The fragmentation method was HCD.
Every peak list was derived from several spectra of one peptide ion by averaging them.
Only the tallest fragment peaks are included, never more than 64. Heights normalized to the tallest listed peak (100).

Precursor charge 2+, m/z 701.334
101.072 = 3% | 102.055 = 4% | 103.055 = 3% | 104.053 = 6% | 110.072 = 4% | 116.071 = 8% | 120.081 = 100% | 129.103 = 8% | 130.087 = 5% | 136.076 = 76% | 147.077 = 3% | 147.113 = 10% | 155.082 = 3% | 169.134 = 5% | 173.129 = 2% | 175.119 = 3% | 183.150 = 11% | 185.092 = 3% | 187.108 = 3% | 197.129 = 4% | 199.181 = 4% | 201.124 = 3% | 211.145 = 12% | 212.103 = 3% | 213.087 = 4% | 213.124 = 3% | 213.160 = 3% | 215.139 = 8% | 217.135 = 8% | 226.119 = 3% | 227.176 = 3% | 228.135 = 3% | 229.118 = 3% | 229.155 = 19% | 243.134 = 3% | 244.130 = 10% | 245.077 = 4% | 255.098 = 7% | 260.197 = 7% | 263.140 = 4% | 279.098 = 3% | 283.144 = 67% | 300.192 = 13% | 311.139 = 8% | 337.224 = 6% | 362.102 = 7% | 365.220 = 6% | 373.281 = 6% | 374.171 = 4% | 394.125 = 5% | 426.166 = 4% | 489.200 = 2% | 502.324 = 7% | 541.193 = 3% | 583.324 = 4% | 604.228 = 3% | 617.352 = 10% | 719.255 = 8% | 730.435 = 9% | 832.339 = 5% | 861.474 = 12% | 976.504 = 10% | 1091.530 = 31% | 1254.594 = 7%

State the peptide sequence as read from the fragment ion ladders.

Precursor m/z = 701.334, charge = 2+, neutral mass = 1400.653 Da.

Reading from the C-terminal end, the y series starts at water plus a proton (19.018):
y1 147.113: +128.095 = K
y2 260.197: +113.084 = L/I
y3 373.281: +113.084 = L/I
y4 502.324: +129.043 = E
y5 617.352: +115.028 = D
y6 730.435: +113.083 = L/I
y7 861.474: +131.039 = M
y8 976.504: +115.030 = D
y9 1091.530: +115.026 = D
y10 1254.594: +163.064 = Y
Last y -> MH+ (whole peptide): 147.07 = F

In the b series, reading runs from the N-terminus and begins at a proton (1.007):
b2 311.139: +310.132 = a mass that would fit F + Y
b3 426.166: +115.027 = D
b4 541.193: +115.027 = D

The sequence assigned to this spectrum is FYDDMIDELLK, and its computed mass is 1400.653 Da. The mass differences alone cannot distinguish L from I.

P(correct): 99%
Ions assigned: [(147.11, "y1"), (260.20, "y2"), (373.28, "y3"), (502.32, "y4"), (617.35, "y5"), (730.44, "y6"), (861.47, "y7"), (976.50, "y8"), (1091.53, "y9"), (1254.59, "y10"), (311.14, "b2"), (426.17, "b3"), (541.19, "b4"), (129.10, "y1-H2O"), (130.09, "y1-NH3"), (283.14, "a2"), (199.18, "LL-CO internal"), (201.12, "ID-CO internal"), (215.14, "EL-CO internal"), (227.18, "LL internal"), (229.12, "ID internal"), (243.13, "EL internal"), (245.08, "DE internal"), (279.10, "YD internal"), (362.10, "DDM internal"), (394.13, "YDD internal"), (489.20, "MIDE internal"), (102.06, "imm. E"), (104.05, "imm. M"), (120.08, "imm. F"), (136.08, "imm. Y")]